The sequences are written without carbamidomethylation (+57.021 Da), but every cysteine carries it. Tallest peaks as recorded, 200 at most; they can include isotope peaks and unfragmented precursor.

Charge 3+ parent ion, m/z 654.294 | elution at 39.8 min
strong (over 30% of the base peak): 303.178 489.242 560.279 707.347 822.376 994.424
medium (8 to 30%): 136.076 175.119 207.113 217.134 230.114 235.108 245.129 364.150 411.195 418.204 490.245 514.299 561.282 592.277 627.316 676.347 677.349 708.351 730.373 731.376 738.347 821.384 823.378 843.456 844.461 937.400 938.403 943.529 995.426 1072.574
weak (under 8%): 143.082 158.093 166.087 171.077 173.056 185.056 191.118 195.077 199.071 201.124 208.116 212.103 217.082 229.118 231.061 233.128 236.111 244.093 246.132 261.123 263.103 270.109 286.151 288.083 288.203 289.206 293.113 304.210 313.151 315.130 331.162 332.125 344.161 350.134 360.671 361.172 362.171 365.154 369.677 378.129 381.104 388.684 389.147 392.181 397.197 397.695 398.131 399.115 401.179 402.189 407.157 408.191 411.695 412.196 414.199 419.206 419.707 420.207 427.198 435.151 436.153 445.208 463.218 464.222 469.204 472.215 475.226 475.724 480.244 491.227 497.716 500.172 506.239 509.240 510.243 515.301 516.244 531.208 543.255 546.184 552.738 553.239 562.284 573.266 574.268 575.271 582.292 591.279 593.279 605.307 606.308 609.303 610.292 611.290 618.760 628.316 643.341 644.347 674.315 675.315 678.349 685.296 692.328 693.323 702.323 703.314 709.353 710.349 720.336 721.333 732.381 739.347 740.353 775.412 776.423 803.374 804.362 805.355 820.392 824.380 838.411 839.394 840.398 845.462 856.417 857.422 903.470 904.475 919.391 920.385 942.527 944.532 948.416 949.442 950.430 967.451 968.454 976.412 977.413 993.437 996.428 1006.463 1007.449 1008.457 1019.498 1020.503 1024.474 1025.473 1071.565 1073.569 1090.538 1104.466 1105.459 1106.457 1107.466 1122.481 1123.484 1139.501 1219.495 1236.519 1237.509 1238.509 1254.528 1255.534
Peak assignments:
136.08 imm. Y
143.08 int AA
158.09 y1-NH3
173.06 int GN(+0.98)
175.12 y1
212.10 int TQ-H2O
217.13 a2
230.11 int TQ
231.06 int N(+0.98)N(+0.98)
233.13 int PY-CO
235.11 int N(+0.98)F-CO
236.11 int N(+0.98)F-CO isotope
244.09 int DQ
245.13 b2
246.13 b2 isotope
261.12 int PY
263.10 int N(+0.98)F
286.15 y2-NH3
288.08 int GN(+0.98)N(+0.98)
303.18 y2
313.15 int TTQ-H2O
315.13 int ADQ
331.16 int TTQ
344.16 int PYT-H2O
362.17 int PYT
378.13 int N(+0.98)N(+0.98)F
401.18 y3-NH3
408.19 b3
418.20 y3
419.21 y3 isotope
435.15 int GN(+0.98)N(+0.98)F
436.15 int GN(+0.98)N(+0.98)F isotope
463.22 int PYTT
469.20 y8^2+
472.22 y4-NH3
489.24 y4
490.25 y4 isotope
491.23 b4-H2O
497.72 y9^2+
509.24 b4
510.24 b4 isotope
543.26 y5-NH3
552.74 y10-H2O^2+
553.24 y10-H2O^2+ isotope
560.28 y5
561.28 y5 isotope
562.28 y5 2nd isotope
582.29 a5
591.28 int PYTTQ
592.28 b5-H2O
593.28 b5-H2O isotope
610.29 b5
611.29 b5 isotope
692.33 int PYTTQT
707.35 y6
708.35 y6 isotope
709.35 y6 2nd isotope
710.35 a6
720.34 b6-H2O
738.35 b6
739.35 b6 isotope
740.35 b6 2nd isotope
804.36 y7-H2O
805.36 y7-NH3
821.38 b7-H2O
822.38 y7
823.38 y7 isotope
824.38 y7 2nd isotope
839.39 b7
840.40 b7 isotope
919.39 y8-H2O
937.40 y8
938.40 y8 isotope
949.44 b8-H2O
950.43 b8-NH3
967.45 b8
968.45 b8 isotope
976.41 y9-H2O
977.41 y9-H2O isotope
994.42 y9
995.43 y9 isotope
996.43 y9 2nd isotope
1006.46 b9-H2O
1007.45 b9-NH3
1008.46 b9-NH3 isotope
1024.47 b9
1025.47 b9 isotope
1104.47 y10-H2O
1105.46 y10-NH3
1106.46 y10-NH3 isotope
1107.47 y10-NH3 2nd isotope
1122.48 y10
1123.48 y10 isotope
1139.50 b10
1236.52 b11-H2O
1237.51 b11-NH3
1238.51 b11-NH3 isotope
1254.53 b11
1255.53 b11 isotope
Match: FPYTTQTQGN(+0.98)N(+0.98)FAADQR
Chance of being right: 0.98
Calculated mass: 1959.8599 Da | Share of listed intensity explained: 68% | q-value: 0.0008 | Stretches of unproven order: F1-P2

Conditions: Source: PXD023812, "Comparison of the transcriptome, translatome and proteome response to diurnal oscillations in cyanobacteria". Taxon: Synechocystis sp. PCC 6803 substr. GT-I. Bead-beating lysis in 8 M urea/TEAB, DTT/CAA reduction-alkylation, Lys-C then trypsin digestion, C18 Sep-Pak cleanup; nanoLC on 50 cm C18 column, 90 min gradient, Q Exactive HF data-dependent Top 8 acquisition. Sample details: strain: PCC 6803 substrain GT-I; material: cells; medium: BG-11; setting: turbidostat photobioreactor, artificial day-night light regime, 7% CO2. The proteins had been digested by trypsin. Acquired on Q Exactive HF with HCD.